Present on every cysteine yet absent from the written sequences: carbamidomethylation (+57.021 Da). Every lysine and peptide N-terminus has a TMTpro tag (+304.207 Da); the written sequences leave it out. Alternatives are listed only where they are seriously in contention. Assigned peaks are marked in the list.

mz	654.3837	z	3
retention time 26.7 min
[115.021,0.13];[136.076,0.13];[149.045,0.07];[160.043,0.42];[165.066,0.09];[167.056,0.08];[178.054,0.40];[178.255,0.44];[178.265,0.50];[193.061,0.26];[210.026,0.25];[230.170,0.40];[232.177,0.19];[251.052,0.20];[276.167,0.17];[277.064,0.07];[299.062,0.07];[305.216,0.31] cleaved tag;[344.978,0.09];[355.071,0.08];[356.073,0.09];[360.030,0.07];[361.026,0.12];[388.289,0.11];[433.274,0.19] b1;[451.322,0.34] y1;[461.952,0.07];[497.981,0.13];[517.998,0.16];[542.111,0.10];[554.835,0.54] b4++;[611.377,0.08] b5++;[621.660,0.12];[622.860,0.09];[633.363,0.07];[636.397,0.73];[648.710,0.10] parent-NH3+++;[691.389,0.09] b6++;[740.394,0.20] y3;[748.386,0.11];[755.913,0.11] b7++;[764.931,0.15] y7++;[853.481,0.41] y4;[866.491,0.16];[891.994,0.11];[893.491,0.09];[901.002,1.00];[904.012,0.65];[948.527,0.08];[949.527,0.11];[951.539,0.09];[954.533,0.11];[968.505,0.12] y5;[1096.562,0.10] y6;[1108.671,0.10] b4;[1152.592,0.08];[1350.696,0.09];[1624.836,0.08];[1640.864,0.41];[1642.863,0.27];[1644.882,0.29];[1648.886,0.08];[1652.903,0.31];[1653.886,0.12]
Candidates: {"QKQDLCEK": "99%"}
Formula: C66[13C]21H148N16[15N]6O25S; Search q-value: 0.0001; Residues the ladder does not order: none

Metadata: Species: Mus musculus. Sample details: material: heart. The digestion used trypsin. MS instrument: Orbitrap Fusion Lumos | fragmentation: HCD.